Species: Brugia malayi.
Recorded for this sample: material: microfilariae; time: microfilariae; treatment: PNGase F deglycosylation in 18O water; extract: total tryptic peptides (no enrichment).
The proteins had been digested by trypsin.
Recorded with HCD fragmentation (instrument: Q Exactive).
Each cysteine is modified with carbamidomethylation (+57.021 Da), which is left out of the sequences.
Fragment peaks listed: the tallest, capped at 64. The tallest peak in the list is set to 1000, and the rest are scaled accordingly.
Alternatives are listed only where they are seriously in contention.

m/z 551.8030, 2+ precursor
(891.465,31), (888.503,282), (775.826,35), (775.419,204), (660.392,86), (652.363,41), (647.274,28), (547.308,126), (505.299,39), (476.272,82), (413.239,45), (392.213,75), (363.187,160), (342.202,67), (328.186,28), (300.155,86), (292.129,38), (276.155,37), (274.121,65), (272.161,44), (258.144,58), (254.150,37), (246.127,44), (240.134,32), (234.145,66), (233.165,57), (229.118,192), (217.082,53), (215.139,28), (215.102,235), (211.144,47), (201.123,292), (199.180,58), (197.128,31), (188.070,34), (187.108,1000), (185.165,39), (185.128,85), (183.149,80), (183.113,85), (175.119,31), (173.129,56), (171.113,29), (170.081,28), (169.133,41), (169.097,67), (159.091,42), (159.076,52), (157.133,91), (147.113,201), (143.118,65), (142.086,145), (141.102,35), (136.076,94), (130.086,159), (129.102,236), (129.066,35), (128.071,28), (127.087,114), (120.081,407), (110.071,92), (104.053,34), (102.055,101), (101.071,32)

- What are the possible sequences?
  DVLDIALSEK [0.99]

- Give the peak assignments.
  102.055 -> immonium E, 129.102 -> y1-H2O+, 130.086 -> y1-NH3+, 147.113 -> y1+, 157.133 -> int. IA-CO, 173.129 -> int. LS-CO, 183.113 -> int. LS-H2O, 185.128 -> int. IA, 187.108 -> a2+, 201.123 -> int. LS, 215.102 -> b2+, 217.082 -> int. SE, 229.118 -> int. LD, 254.150 -> int. ALS-H2O, 258.144 -> y2-H2O+, 272.161 -> int. ALS, 276.155 -> y2+, 300.155 -> int. DIA, 328.186 -> b3+, 342.202 -> int. LDI, 363.187 -> y3+, 413.239 -> int. LDIA, 476.272 -> y4+, 547.308 -> y5+, 660.392 -> y6+, 775.419 -> y7+, 888.503 -> y8+

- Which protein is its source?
  Bm8916 (Bm8916, A0A0K0JXG6), residues 171 to 180.

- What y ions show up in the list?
  y1, y2, y3, y4, y5, y6, y7 and y8.